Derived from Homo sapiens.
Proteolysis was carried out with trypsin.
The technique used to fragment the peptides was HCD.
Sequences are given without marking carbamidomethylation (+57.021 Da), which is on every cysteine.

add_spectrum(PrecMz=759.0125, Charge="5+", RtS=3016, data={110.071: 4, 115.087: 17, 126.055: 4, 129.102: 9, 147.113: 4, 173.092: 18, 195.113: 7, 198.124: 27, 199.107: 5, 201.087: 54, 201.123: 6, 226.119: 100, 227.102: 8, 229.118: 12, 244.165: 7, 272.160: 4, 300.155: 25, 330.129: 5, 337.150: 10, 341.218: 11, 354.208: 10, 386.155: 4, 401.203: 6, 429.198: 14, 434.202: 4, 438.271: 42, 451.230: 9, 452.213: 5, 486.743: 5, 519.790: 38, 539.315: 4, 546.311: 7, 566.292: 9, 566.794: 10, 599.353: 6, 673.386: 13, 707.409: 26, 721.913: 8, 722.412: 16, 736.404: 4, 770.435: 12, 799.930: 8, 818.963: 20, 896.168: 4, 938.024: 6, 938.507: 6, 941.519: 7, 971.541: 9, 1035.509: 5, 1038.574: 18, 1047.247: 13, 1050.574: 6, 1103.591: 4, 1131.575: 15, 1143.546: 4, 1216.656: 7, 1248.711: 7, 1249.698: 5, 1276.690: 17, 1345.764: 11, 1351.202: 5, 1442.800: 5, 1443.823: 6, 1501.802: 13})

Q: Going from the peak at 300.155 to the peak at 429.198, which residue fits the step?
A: The match is glutamate (E): gap 129.043, residue mass 129.043.

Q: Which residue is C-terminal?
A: K = lysine.

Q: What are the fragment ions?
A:
ion	m/z
y1 +K	147.113
y2 +P	244.165
y3 +P	341.218
y4 +P	438.271
y5 +T	539.315
y7 +PA	707.409
y7^2	354.208
y9 +PH	941.519
y10 +P	1038.574
y10^2	519.790
y12 +PL	1248.711
y13 +P	1345.764
y13^2	673.386
y14^2 +P	721.913
y15^2 +P	770.435
y16^2 +P	818.963
y16^3	546.311
y25^3	896.168
y27^3 +PE	971.541
b2 +AE	201.087
b3 +V	300.155
b4 +E	429.198
y1-18	129.102
a2	173.092
a3	272.160
a4	401.203
PP internal	195.113
PQ-28 internal	198.124
PT internal	199.107
EV-28 internal	201.123
PQ internal	226.119
EP internal	227.102
EV internal	229.118
PQPQ internal	451.230
EPQP internal	452.213
PPPPPL internal	599.353
H immonium	110.071

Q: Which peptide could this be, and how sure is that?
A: AEVEPQPQPEPTPVREEIKPPPPPLPPHPATPPPK
Assignment confidence: secure, 99%
Close rivals: nothing close

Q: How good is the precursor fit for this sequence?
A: The error is +4.4 ppm, given a calculated m/z of 759.0092.